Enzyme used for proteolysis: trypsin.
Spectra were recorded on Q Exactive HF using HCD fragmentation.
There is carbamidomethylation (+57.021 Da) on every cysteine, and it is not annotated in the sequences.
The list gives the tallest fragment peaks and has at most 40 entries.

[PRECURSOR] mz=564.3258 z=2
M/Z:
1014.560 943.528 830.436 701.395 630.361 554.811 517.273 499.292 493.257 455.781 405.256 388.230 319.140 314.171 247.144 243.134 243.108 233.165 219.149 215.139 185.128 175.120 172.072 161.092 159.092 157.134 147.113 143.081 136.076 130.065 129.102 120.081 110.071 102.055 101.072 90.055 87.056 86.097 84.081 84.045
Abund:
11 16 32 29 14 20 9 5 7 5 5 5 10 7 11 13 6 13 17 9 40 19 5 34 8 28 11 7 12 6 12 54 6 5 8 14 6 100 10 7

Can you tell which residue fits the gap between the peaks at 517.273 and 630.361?
The observed gap, 113.088, agrees with the residue mass of leucine or isoleucine (L/I), 113.084.

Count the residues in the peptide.
10 amino acid residues.

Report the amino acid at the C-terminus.
Arginine (R)

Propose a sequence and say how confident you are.
IAIEAIENVR
ID confidence: 99%

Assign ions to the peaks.
Imm-E-H2O	84.045
Imm-L/I	86.097
Imm-N	87.056
Imm-E	102.055
a2	157.134
y1	175.120
b2	185.128
int IE-CO	215.139
int IE	243.134
int AIE	314.171
y3	388.230
y4	517.273
y5	630.361
y6	701.395
y7	830.436
y8	943.528
y9	1014.560

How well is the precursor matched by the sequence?
theoretical_mz=564.3246; error=+2.1 ppm.

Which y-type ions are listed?
y1, y3, y4, y5, y6, y7, y8 and y9.